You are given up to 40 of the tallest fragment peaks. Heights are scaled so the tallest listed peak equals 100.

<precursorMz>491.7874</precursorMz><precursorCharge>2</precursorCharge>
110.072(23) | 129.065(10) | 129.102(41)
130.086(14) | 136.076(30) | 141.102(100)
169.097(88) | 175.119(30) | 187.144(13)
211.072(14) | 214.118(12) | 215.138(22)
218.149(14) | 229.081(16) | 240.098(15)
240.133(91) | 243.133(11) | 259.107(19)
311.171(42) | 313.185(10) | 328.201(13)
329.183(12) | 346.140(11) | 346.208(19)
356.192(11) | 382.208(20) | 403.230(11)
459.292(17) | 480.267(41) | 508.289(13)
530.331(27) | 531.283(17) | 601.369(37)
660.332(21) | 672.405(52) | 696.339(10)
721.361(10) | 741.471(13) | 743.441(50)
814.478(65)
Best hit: [Delta:H(2)C(2)]-AAAAAAALQAK
Probability: 90%
Next best: none
PTMs: an acetaldehyde adduct on the N-terminus; Explained intensity: 67%; Bonds covered: 8 of 10; Order taken from the database: A1-A2, A10-K11
Annotation:
mz,ion
141.102,a2
240.133,b3
169.097,b2
814.478,y9
672.405,y7
743.441,y8
311.171,b4
129.102,y1-18
601.369,y6
530.331,y5
382.208,b5
346.208,y3
459.292,y4
218.149,y2
130.086,y1-17
328.201,y3-18
329.183,y3-17
214.118,int. AAA
313.185,int. ALQ

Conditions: Proteolytic enzyme: trypsin. Run on Orbitrap Fusion Lumos, fragmented with HCD.